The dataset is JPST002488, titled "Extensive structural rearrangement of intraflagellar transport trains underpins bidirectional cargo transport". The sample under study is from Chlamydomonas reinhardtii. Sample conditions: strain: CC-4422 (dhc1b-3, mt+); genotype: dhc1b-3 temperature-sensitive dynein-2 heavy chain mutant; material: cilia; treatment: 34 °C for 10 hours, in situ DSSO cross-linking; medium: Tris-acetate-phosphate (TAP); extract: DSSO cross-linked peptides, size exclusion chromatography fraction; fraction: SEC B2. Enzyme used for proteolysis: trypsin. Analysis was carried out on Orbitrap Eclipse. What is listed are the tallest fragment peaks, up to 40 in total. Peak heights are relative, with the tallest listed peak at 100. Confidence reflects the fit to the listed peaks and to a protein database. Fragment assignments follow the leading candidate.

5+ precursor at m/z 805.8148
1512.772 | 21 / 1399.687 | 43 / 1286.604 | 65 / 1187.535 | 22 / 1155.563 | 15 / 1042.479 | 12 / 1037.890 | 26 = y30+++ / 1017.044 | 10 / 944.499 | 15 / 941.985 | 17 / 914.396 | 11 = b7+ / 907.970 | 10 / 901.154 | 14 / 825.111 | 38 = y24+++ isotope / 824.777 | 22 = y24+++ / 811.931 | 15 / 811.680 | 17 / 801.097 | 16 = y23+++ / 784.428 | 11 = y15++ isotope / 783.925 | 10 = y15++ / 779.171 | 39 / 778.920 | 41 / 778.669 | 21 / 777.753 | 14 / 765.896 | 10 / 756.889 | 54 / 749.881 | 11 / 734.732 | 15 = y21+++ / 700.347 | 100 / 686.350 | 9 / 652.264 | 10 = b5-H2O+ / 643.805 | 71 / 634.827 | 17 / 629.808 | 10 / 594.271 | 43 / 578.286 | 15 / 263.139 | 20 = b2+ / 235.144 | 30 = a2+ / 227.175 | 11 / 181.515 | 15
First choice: YVYDELMPAIMNLAAQAVTQHVHGSGALLQQTGSVRR, 0.60
Measured neutral mass: 4024.038 Da